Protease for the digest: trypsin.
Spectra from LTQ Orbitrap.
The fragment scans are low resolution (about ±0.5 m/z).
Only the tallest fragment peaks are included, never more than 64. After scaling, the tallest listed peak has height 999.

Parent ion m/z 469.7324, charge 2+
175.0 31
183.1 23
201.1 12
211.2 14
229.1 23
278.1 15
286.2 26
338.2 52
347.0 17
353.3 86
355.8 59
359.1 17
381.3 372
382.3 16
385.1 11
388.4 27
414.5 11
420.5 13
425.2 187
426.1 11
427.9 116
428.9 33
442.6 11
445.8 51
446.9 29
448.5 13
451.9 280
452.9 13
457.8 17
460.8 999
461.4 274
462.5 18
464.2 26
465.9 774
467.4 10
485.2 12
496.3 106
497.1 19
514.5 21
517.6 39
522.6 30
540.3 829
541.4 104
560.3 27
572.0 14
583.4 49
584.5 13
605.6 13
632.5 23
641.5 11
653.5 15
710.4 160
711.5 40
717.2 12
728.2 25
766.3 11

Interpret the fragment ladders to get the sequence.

A precursor at m/z 469.7324 with charge 2+ means a neutral mass of 937.450 Da.

The y series goes from the C-terminus, and its starting value is water plus a proton (19.018):
y1 175.0: +156.0 = R
y2 338.2: +163.2 = Y
y3 425.2: +87.0 = S
y4 540.3: +115.1 = D
y6 710.4: +170.1 = maybe A + V, or G + L/I; order not shown
What remains between the final y ion and the whole peptide (MH+)? 228.1 = maybe D + L/I, or E + V, or M + P, or N + N; order not shown

The b series goes from the N-terminus, and its starting value is a proton (1.007):
b2 229.1: +228.1 = maybe D + L/I, or E + V, or M + P, or N + N; order not shown
b3 286.2: +57.1 = G

b 286.2 plus y 540.3 differs from the neutral mass plus two protons by 113.0 = L/I

Reading, N- to C-terminus: (228.1 Da)GLDSYR (unresolved stretches are given as masses). Mass does not tell L from I, so L stands for either.

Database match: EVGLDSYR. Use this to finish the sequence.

228.1 Da is EV, whose residues add up to 228.111.
Peptide mass: 937.451 Da (calculated).

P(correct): 99%
Fragment matches:
175.0 → y1
229.1 → b2
286.2 → b3
338.2 → y2
355.8 → y6++
381.3 → b4-H2O
382.3 → b4-H2O 13C
425.2 → y3
426.1 → y3 13C
460.8 → p-H2O++
496.3 → b5-H2O
497.1 → b5-H2O 13C
540.3 → y4
541.4 → y4 13C
583.4 → b6-H2O
584.5 → b6-H2O 13C
710.4 → y6
711.5 → y6 13C